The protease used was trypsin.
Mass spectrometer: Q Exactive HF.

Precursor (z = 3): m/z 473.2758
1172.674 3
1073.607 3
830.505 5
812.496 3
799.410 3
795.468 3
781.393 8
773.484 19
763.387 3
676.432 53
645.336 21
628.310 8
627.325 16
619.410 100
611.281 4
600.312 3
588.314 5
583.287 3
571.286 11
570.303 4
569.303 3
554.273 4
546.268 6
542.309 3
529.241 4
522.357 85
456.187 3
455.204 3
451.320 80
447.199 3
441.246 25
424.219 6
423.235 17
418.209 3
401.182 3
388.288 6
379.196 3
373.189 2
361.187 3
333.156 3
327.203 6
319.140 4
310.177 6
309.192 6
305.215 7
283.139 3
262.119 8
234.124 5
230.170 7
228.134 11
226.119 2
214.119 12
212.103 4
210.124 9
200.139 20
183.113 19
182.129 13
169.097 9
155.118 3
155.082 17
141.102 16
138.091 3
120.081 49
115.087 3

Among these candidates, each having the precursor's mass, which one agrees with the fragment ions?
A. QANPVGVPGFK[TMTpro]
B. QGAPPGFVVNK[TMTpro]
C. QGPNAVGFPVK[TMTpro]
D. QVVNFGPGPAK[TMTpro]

D, QVVNFGPGPAK[TMTpro]. How many b and y ions does each candidate match? 1 for A, 1 for B, 2 for C and 12 for D.

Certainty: almost certain, 99%
Peak identities: immonium F = 120.081, internal PA-CO = 141.102, internal GP = 155.082, internal PA = 169.097, a2 = 200.139, b2-H2O = 210.124, internal GPG = 212.103, internal VN = 214.119, internal GPA = 226.119, b2 = 228.134, internal NF-CO = 234.124, internal NF = 262.119, intact tag = 305.215, b3-H2O = 309.192, b3-NH3 = 310.177, internal NFG = 319.140, b3 = 327.203, internal VNF = 361.187, internal VNFG = 418.209, b4-H2O = 423.235, b4-NH3 = 424.219, b4 = 441.246, y1 = 451.320, y2 = 522.357, b5-H2O = 570.303, b5-NH3 = 571.286, b5 = 588.314, y3 = 619.410, b6-H2O = 627.325, b6-NH3 = 628.310, b6 = 645.336, y4 = 676.432, y5 = 773.484, b8-H2O = 781.393, b8 = 799.410, y6 = 830.505